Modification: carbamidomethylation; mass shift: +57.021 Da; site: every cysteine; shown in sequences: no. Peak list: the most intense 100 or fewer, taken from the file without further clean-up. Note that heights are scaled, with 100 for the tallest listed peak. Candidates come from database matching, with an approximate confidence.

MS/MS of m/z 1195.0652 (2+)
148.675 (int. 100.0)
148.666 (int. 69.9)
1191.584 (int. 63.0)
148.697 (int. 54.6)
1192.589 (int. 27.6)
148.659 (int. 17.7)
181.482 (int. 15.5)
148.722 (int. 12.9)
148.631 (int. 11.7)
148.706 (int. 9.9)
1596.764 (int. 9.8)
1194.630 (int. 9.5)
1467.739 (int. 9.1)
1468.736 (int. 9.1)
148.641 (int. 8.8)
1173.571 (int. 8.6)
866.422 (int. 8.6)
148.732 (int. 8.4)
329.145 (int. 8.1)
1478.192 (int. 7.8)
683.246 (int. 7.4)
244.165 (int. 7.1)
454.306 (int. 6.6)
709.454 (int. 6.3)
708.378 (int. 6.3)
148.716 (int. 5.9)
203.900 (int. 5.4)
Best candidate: LSMANFEEYIPLDSDTVSTTR (tentative)
Measured neutral mass: 2388.116 Da
Interpreted peaks: 866.42 [y8+] | 1191.58 [y11+] | 1467.74 [y13+] | 1596.76 [y14+] | 1173.57 [y11-H2O+] | 1192.59 [y11+ 13C] | 1468.74 [y13+ 13C]

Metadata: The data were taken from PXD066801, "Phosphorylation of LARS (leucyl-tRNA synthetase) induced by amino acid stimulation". Sample organism: Homo sapiens. Recorded for this sample: strain: HEK293T; material: cells; genotype: overexpression of FLAG-tagged LARS; extract: anti-FLAG affinity purification, in-gel digest of LARS band. Protein digestion was performed with trypsin. Instrument = Orbitrap Eclipse.